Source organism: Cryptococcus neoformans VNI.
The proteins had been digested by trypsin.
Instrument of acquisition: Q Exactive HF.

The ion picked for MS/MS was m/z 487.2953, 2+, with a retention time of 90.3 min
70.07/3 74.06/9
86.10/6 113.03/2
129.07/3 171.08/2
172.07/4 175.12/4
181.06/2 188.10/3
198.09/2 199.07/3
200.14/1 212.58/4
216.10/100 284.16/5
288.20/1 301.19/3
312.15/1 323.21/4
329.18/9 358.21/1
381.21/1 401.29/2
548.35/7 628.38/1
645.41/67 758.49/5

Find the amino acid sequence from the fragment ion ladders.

Precursor m/z = 487.2953, charge = 2+, neutral mass = 972.576 Da.

y series read C-terminus first; origin at water plus a proton (19.018):
y1 175.12: +156.10 = R
y2 288.20: +113.08 = L/I
y3 401.29: +113.09 = L/I
y4 548.35: +147.06 = F
y5 645.41: +97.06 = P
y6 758.49: +113.08 = L/I
Step from the final y ion to the whole peptide (MH+): 215.09 = perhaps N + T, or Q + S (order unknown)

The b ions, taken from the N-terminus, build up from a proton (1.007):
b2 216.10: +215.09 = perhaps N + T, or Q + S (order unknown)
b3 329.18: +113.08 = L/I

Result: <215.09>LPFLLR, incomplete where a mass is shown. L stands for leucine or isoleucine, which have the same mass.

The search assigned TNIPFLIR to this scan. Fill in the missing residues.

TN weighs 215.091, for the gap of 215.09.
Whole peptide: calculated 972.576 Da, measured 972.576.

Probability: 0.99
Marked peaks: 70.07 is imm. P; 74.06 is a1+; 86.10 is imm. L/I; 175.12 is y1+; 188.10 is a2+; 198.09 is b2-H2O+; 199.07 is b2-NH3+; 216.10 is b2+; 288.20 is y2+; 301.19 is a3+; 312.15 is b3-NH3+; 323.21 is y5++; 329.18 is b3+; 358.21 is int(IPF); 401.29 is y3+; 548.35 is y4+; 628.38 is y5-NH3+; 645.41 is y5+; 758.49 is y6+